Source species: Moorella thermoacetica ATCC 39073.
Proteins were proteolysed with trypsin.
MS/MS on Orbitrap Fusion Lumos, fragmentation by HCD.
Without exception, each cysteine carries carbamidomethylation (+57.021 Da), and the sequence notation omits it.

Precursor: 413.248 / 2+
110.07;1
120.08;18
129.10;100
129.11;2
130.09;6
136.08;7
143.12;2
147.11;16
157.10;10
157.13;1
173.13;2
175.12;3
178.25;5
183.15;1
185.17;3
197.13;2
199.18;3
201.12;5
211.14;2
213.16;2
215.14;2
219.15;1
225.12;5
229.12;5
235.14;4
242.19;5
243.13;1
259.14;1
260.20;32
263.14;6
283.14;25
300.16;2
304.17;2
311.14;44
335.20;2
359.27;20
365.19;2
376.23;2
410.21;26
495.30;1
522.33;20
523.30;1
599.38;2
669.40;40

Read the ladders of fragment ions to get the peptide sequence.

Neutral precursor mass: 824.481 Da, from m/z 413.248 at charge 2+.

The y-ion series, read from the C-terminus, with a start of 19.018 (water plus a proton):
y1 147.11: +128.09 = K
y2 260.20: +113.09 = L/I
y3 359.27: +99.07 = V
y4 522.33: +163.06 = Y
y5 669.40: +147.07 = F
What remains between the final y ion and the whole peptide (MH+)? 156.09 = possibly R, or G + V

Beginning at a proton (1.007), read the b ions from the N-terminus:
b? 157.10: +156.09 = possibly R, or G + V
b? 304.17: +147.07 = F

Putting the steps together: [gap 156.09]FYVLK. This is not a full sequence. I and L are not distinguished.

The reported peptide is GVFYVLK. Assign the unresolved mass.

GV accounts for the 156.09 gap (calc. 156.090).
The peptide's calculated mass is 824.480 Da.

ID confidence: 98%
Assigned peaks: 120.08 = Imm-F, 129.10 = a2, 130.09 = y1-NH3, 136.08 = Imm-Y, 147.11 = y1, 157.10 = b2, 185.17 = int(VL-CO), 213.16 = int(VL), 235.14 = int(YV-CO), 242.19 = y2-H2O, 260.20 = y2, 263.14 = int(YV), 283.14 = int(FY-CO), 304.17 = b3, 311.14 = int(FY), 335.20 = y5++, 359.27 = y3, 376.23 = y6-NH3++, 410.21 = int(VFY), 522.33 = y4, 669.40 = y5